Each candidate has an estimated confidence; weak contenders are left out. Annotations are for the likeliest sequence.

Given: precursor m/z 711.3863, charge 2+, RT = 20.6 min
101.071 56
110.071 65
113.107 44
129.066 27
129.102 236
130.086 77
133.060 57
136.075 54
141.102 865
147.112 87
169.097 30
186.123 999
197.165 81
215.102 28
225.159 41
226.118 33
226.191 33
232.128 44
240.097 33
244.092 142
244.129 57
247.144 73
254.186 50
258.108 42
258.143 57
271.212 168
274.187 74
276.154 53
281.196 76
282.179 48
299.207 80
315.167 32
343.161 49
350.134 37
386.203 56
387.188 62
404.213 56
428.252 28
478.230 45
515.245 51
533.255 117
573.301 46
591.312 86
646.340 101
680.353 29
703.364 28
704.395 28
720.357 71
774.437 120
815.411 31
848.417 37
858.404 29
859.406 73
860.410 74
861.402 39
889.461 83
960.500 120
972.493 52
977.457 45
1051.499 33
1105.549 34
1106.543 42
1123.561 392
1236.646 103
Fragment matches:
| m/z | ion |
|---|---|
| 101.071 | imm. Q |
| 129.102 | y1-H2O |
| 130.086 | y1-NH3 |
| 136.075 | imm. Y |
| 147.112 | y1 |
| 186.123 | b1 |
| 240.097 | int EQ-H2O |
| 244.129 | int DK |
| 258.108 | int EQ |
| 258.143 | y2-H2O |
| 271.212 | a2 |
| 276.154 | y2 |
| 281.196 | b2-H2O |
| 282.179 | b2-NH3 |
| 299.207 | b2 |
| 315.167 | int ADK |
| 350.134 | int YAD |
| 386.203 | y3-H2O |
| 387.188 | y3-NH3 |
| 404.213 | y3 |
| 428.252 | int ADKL |
| 478.230 | int YADK |
| 515.245 | y4-H2O |
| 533.255 | y4 |
| 646.340 | y5 |
| 774.437 | y6 |
| 889.461 | y7 |
| 960.500 | y8 |
| 1105.549 | y9-H2O |
| 1106.543 | y9-NH3 |
| 1123.561 | y9 |
| 1236.646 | y10 |
Sequence: [Carbamidomethyl]-KIYADKLEQEK
Est. probability: 80%
Other contenders: K[Carbamidomethyl]IYADKLEQEK (10%)
Localization is not certain.
Protein: 2-oxoglutarate dehydrogenase E1 component (sucA, P0AFG5)
Residues: 485-495
Taxon: Escherichia coli
Observed mass: 1420.758 Da

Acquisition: The sample was taken from Escherichia coli. Digestion enzyme: trypsin. Instrument: Q Exactive (fragmentation by HCD).